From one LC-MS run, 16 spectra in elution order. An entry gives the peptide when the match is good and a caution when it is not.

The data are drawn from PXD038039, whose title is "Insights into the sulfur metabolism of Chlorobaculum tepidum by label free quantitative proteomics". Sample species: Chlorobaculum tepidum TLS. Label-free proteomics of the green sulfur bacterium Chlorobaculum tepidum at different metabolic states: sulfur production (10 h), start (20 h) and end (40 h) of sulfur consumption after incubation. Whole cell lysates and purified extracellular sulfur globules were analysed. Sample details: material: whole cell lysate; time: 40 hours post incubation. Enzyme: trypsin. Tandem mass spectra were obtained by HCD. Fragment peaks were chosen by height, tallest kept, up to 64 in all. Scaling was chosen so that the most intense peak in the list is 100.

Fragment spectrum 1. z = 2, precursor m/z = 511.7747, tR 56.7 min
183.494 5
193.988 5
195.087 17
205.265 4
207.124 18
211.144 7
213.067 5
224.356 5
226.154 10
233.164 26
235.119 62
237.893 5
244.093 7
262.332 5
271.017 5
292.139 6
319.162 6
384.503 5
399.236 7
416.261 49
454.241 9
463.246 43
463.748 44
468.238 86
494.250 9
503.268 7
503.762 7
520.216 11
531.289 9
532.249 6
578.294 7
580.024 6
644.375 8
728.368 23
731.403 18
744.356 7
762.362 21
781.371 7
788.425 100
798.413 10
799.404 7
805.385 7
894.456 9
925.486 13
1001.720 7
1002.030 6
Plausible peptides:
* PHGSLDAGLR (confidence 0.99)
Modifications: none
Monoisotopic mass: 1021.5305 Da
Protein match: Phosphoenolpyruvate carboxylase (ppc, Q8KBZ2)
Fragment ions:
mz,ion
788.425,y8
235.119,b2
416.261,y4
463.748,y9^2+i
463.246,y9^2
731.403,y7
207.124,a2
195.087,int. HG
925.486,y9
454.241,y9-H2O^2
531.289,y5
644.375,y6
244.093,int. DAG
399.236,y4-NH3
292.139,b3

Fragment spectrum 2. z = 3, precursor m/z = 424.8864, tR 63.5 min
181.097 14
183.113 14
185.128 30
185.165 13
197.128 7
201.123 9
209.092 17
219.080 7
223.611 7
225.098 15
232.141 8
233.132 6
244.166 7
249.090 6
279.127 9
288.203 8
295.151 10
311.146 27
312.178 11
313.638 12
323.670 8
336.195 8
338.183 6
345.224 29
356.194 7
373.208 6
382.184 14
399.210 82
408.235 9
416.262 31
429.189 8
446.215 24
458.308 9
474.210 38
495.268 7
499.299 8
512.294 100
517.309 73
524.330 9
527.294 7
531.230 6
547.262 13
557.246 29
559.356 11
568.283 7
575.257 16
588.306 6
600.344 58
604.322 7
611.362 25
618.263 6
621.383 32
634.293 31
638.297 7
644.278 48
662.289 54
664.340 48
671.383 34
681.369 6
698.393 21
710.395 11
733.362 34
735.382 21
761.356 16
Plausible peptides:
* RN(-17.03)GYTSVISHR (confidence 0.70)
Fragment ions:
mz,ion
512.294,y4
399.210,y3
662.289,b6
644.278,b6-H2O
474.210,b4
733.362,a7
634.293,a6
557.246,b5-H2O
311.146,b3
611.362,y5
446.215,a4
698.393,y6
575.257,b5
761.356,b7
225.098,int. SH
382.184,y3-NH3
183.113,int. IS-H2O
547.262,a5
312.178,y2
295.151,y2-NH3
201.123,int. IS
279.127,b5-H2O^2
495.268,y4-NH3
338.183,int. ISH
681.369,y6-NH3

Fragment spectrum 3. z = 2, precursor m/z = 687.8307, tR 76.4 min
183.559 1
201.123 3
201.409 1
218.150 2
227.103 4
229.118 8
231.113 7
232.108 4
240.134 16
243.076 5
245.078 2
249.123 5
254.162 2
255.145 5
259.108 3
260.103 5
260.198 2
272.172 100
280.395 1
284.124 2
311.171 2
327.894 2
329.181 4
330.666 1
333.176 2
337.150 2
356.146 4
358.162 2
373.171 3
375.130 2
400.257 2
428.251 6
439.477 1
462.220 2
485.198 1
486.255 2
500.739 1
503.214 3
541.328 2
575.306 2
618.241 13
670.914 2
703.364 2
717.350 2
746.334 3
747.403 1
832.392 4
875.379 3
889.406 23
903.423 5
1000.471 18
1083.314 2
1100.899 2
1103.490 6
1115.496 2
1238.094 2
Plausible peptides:
* LDEKPEEFDPR (confidence 0.45)
Fragment ions:
mz,ion
272.172,y2
889.406,y7
1000.471,y8-NH3
618.241,int. PEEFD
229.118,b2
1103.490,b9
255.145,y2-NH3
356.146,int. PEE
227.103,int. PE
201.123,a2
373.171,int. DEK
503.214,int. PEEF
358.162,b3
254.162,y2-H2O
245.078,int. DE
486.255,b4
500.739,y8-NH3^2

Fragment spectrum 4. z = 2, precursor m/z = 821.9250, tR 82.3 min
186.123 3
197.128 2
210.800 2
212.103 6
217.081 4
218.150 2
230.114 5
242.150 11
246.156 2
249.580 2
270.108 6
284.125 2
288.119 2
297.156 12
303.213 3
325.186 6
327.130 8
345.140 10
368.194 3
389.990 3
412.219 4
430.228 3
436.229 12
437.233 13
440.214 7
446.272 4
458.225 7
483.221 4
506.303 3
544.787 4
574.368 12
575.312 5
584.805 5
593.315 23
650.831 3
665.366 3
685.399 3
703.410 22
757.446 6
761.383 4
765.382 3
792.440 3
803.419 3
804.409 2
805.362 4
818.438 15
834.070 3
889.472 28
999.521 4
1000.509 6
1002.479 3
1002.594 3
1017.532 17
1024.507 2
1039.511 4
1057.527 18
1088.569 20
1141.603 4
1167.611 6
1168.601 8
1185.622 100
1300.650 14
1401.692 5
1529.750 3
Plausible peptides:
* IGATDPAQADEGTIRK (confidence 0.99)
Modifications: none
Monoisotopic mass: 1641.8322 Da
Protein match: Nucleoside diphosphate kinase (ndk, Q8KAZ6)
Fragment ions:
mz,ion
1185.622,y11
889.472,y8
593.315,y11^2
703.410,y6
1088.569,y10
1017.532,y9
818.438,y7
1300.650,y12
297.156,int. PAQ
574.368,y5
242.150,b3
345.140,int. GATD
1168.601,y11-NH3
458.225,b5
440.214,b5-H2O
1000.509,y9-NH3
212.103,int. GAT-H2O
1167.611,y11-H2O
325.186,b4-H2O
270.108,int. ATD-H2O
230.114,int. GAT
1401.692,y13
584.805,y11-NH3^2
217.081,int. TD
483.221,int. PAQAD
544.787,y10^2
999.521,y9-H2O
685.399,y6-H2O
303.213,y2
1529.750,y15
650.831,y12^2
430.228,a5
368.194,int. PAQA
765.382,y15^2
284.125,int. DPA
288.119,int. ATD

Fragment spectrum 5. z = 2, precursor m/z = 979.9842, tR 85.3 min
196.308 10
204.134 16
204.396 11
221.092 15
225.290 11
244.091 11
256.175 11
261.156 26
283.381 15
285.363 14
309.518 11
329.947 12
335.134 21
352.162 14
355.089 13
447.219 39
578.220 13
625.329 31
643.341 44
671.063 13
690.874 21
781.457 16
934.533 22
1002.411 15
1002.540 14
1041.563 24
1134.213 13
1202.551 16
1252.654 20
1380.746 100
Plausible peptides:
* YGNQDPEIERIPVGEGGK as its M+1 isotope (confidence 0.99)
Modifications: none
Monoisotopic mass: 1956.9541 Da
Protein match: Uncharacterized protein (CT0291, Q8KFN1)
Fragment ions:
mz,ion
1380.746,y13
643.341,y7
447.219,y5
625.329,y7-H2O
261.156,y3
1041.563,y10
335.134,b3
690.874,y13^2
1202.551,b10
204.134,y2
221.092,b2
578.220,b5
244.091,int. QD

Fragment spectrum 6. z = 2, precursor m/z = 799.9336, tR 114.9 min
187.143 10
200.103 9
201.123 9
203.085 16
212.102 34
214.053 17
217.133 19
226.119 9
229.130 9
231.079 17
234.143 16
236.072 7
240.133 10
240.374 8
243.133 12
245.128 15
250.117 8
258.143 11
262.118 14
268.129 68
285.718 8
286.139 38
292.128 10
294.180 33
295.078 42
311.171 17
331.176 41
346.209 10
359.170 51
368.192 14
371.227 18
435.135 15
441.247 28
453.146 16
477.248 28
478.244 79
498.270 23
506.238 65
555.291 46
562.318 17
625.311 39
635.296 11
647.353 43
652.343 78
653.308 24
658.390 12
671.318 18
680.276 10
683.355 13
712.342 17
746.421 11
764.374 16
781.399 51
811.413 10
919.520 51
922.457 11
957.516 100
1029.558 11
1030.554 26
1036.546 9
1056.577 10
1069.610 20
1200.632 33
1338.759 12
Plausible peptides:
* PSTIGSVPNVGLMAQK (confidence 0.99)
Modifications: none
Monoisotopic mass: 1597.8498 Da
Protein match: Isocitrate dehydrogenase [NADP] (icd, Q8KFH5)
Fragment ions:
mz,ion
957.516,y9
268.129,b3-H2O
647.353,y6
286.139,b3
1200.632,y12
477.248,y4
311.171,int. VPN
368.192,int. PNVG
746.421,y7
258.143,a3
1056.577,y10
346.209,y3

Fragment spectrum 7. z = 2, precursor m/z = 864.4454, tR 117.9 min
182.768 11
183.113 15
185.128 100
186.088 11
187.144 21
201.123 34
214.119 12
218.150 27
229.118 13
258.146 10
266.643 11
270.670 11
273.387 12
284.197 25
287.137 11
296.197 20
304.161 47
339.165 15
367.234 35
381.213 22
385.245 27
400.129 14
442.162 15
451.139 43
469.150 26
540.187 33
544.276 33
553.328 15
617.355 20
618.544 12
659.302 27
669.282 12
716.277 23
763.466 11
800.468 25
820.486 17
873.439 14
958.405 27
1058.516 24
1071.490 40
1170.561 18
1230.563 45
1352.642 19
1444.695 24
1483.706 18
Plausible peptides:
* AIVTLGDGQTIDYYAK (confidence 0.99)
Modifications: none
Monoisotopic mass: 1726.8778 Da
Protein match: Large ribosomal subunit protein uL23 (rplW, Q8KAH4)
Fragment ions:
mz,ion
185.128,b2
1230.563,y11
367.234,b4-H2O
201.123,y2-NH3
544.276,y4
659.302,y5
218.150,y2
385.245,b4
284.197,b3
1444.695,y13
1058.516,y9
381.213,y3
442.162,int. DYY
873.439,y7
229.118,int. ID
287.137,int. GQT
186.088,int. GQ

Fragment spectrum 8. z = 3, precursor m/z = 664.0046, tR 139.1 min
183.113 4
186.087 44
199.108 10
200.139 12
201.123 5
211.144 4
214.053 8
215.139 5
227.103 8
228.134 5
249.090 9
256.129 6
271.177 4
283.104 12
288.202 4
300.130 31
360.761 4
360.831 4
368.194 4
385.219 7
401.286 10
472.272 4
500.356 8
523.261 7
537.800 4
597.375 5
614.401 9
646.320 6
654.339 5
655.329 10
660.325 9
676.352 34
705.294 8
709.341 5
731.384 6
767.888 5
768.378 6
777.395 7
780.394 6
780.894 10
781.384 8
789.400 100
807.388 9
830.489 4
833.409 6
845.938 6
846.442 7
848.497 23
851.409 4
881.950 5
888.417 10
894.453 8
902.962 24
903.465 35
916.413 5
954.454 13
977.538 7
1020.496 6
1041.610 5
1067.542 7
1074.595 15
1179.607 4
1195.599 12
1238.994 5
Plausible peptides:
* GQNLPEPGTPESFNVLIR with a sodium ion in place of a proton (+21.982 Da) (unlocalised) (confidence 0.90)
Protein match: DNA-directed RNA polymerase subunit beta (rpoB, Q8KG15)
Fragment ions:
mz,ion
789.400,y14^2
186.087,b2
903.465,y16^2+i
300.130,b3
902.962,y16^2
848.497,y7
1074.595,y9
283.104,b3-NH3
200.139,int. NL-CO
199.108,int. TP
780.894,y14-NH3^2
401.286,y3
888.417,a9
614.401,y5
500.356,y4
227.103,int. PE
894.453,y16-NH3^2
846.442,y15^2+i
977.538,y8
256.129,int. PGT
780.394,y14-H2O^2
845.938,y15^2
597.375,y5-NH3
228.134,int. NL
916.413,b9
830.489,y7-H2O
537.800,y9^2
288.202,y2
271.177,y2-NH3
211.144,int. LP

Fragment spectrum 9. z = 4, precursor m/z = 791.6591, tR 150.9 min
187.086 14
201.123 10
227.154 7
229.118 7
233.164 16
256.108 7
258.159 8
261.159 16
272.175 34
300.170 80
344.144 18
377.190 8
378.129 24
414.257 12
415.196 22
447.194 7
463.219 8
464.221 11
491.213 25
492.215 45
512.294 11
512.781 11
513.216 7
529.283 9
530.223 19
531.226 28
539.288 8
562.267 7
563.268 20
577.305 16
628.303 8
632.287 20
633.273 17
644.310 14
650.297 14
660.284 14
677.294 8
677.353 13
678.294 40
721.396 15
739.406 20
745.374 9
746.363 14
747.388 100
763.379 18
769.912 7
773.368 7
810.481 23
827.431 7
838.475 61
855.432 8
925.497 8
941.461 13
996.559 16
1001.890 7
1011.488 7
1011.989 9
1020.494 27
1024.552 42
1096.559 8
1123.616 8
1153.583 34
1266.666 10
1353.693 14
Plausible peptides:
* VARPDLSVWVGTGDGDALSIGGNHYIHTVR as its M+1 isotope (confidence 0.90)
Modifications: none
Monoisotopic mass: 3161.6006 Da
Protein match: Alpha oxoglutarate ferredoxin oxidoreductase, beta subunit (CT0162, Q8KG08)
Fragment ions:
mz,ion
838.475,b8
1024.552,b9
1153.583,y10
1020.494,y20^2
810.481,a8
739.406,b7
996.559,a9
721.396,b7-H2O
1353.693,y12
677.353,y12^2
941.461,y18^2
512.781,b9^2
512.294,y4
1266.666,y11
1011.989,y20-NH3^2
1123.616,b10
539.288,b5
925.497,y7
855.432,y16^2
1096.559,y9
1011.488,y20-H2O^2

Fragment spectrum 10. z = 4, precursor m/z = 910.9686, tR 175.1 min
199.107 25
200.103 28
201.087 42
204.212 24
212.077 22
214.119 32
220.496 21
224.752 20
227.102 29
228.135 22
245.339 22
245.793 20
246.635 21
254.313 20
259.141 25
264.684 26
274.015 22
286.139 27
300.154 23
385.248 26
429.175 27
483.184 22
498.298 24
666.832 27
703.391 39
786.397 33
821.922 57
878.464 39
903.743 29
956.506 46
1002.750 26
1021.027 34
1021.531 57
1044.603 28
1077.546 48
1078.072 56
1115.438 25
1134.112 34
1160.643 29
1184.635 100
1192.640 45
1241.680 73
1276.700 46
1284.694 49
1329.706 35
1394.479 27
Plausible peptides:
* AAAEM(+15.99)AAGNDAVAITLLEGVLAKEPENRDAAAMLAR as its M+1 isotope (confidence 0.90)
Modifications: oxidation on M5
Monoisotopic mass: 3638.8396 Da
Protein match: Thioredoxin (CT1215, Q8KD40)
Fragment ions:
mz,ion
1184.635,y22^2
1021.531,y19^2+i
821.922,y15^2
1276.700,y24^2
956.506,y18^2
878.464,y16^2
703.391,y7
1134.112,y21^2
1021.027,y19^2
786.397,y14^2
214.119,b3
200.103,int. AAG
286.139,int. DAV
300.154,int. LEG

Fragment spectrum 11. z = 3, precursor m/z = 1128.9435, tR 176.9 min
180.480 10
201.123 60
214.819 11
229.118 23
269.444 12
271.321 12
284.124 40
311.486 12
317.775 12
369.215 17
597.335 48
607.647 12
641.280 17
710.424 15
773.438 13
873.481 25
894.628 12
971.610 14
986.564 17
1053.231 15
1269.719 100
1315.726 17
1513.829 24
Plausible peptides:
* DIEPGEILLIDHLAVDNEKPVSLYLPPVER as its M+1 isotope (confidence 0.90)
Modifications: none
Monoisotopic mass: 3382.8024 Da
Protein match: Amidophosphoribosyltransferase (purF, Q8KFL3)
Fragment ions:
mz,ion
1269.719,y11
201.123,a2
597.335,y5
284.124,int. EPG
873.481,y7
1513.829,y27^2
229.118,b2
1315.726,y23^2
641.280,b6
986.564,y8
710.424,y6

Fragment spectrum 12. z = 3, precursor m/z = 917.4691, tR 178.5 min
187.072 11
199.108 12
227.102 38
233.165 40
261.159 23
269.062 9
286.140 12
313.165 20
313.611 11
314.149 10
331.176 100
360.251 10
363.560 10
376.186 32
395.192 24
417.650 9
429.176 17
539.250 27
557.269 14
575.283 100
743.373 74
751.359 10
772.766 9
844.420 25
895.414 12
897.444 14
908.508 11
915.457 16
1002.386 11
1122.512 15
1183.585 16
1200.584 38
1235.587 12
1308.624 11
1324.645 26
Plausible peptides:
* LFDYINETGSLALIGEVATPAPEW(+15.99)K (confidence 0.40)
Fragment ions:
mz,ion
331.176,y2-H2O
575.283,y4
743.373,y6
233.165,a2
1200.584,y11
227.102,int. PE
376.186,b3
539.250,b4
1324.645,b12
844.420,y7
395.192,int. PAPE
261.159,b2
429.176,int. PEW(+15.99)
915.457,y8
1122.512,b10-H2O
557.269,y4-H2O
897.444,y8-H2O
1235.587,b11-H2O
199.108,int. TP
895.414,b7
286.140,int. GEV
187.072,int. GE

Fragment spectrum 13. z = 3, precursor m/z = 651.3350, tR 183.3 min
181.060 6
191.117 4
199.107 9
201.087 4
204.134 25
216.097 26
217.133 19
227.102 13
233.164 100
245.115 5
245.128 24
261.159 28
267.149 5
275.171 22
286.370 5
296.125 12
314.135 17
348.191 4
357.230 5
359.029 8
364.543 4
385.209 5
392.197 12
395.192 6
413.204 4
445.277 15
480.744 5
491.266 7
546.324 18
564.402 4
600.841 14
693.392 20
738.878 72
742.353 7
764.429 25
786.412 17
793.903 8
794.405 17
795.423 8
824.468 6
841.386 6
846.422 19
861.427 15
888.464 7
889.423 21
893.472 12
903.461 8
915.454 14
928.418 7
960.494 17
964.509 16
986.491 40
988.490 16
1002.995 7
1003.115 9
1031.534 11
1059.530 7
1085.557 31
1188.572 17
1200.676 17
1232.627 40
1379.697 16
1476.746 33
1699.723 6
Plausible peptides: none found

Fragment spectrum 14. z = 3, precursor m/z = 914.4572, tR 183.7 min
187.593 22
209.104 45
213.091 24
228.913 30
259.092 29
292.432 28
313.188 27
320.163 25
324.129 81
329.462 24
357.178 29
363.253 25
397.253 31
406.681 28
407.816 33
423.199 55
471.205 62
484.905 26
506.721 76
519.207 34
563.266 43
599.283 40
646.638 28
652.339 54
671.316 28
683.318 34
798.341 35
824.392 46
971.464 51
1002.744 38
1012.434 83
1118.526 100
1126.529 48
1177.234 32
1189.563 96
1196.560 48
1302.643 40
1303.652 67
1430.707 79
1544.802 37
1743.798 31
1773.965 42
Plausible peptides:
* HADVPYEEALALGALAFFGDKYADR as its M+2 isotope (confidence 0.99)
Modifications: none
Monoisotopic mass: 2738.3340 Da
Protein match: Alanine--tRNA ligase (alaS, Q8KG04)
Fragment ions:
mz,ion
1118.526,y9
1189.563,y10
1012.434,b9
324.129,b3
1430.707,y13
506.721,b9^2
1303.652,y11+i
471.205,b8^2
423.199,b4
652.339,y5
971.464,y8
1196.560,b11
824.392,y7
209.104,b2
563.266,b10^2
1302.643,y11
519.207,int. PYEE
683.318,b6
259.092,int. EE
406.681,b7^2
313.188,int. ALGA

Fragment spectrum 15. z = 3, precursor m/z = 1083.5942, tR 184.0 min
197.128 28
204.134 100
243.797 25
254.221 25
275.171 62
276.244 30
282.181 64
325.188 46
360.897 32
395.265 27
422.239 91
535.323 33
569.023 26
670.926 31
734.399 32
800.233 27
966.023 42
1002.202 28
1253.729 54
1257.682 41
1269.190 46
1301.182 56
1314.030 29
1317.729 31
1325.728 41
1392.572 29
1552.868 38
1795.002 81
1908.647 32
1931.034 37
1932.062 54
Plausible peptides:
* APLIFQDLDRLNAIVNHPTM(+15.99)PVQIIFAGK as its M+1 isotope (confidence 0.90)
Modifications: oxidation on M20
Monoisotopic mass: 3246.7587 Da
Protein match: Glycogen phosphorylase family protein (CT1596, Q8KC30)
Fragment ions:
mz,ion
204.134,y2
422.239,y4
282.181,b3
275.171,y3
1253.729,y12-CH4SO
325.188,int. PVQ
966.023,b17^2
1931.034,b17
535.323,y5
734.399,b13^2
1317.729,y12
395.265,b4

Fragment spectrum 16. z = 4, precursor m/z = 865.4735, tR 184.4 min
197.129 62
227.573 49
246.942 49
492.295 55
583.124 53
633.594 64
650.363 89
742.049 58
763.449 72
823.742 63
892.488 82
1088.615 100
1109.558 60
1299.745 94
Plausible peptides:
* YQEQVRQETSGIATVILKDPLPVELASGLFR as its M+1 isotope (confidence 0.60)
Fragment ions:
mz,ion
1088.615,y10
650.363,y6
892.488,y8
763.449,y7
197.129,int. PV
492.295,y4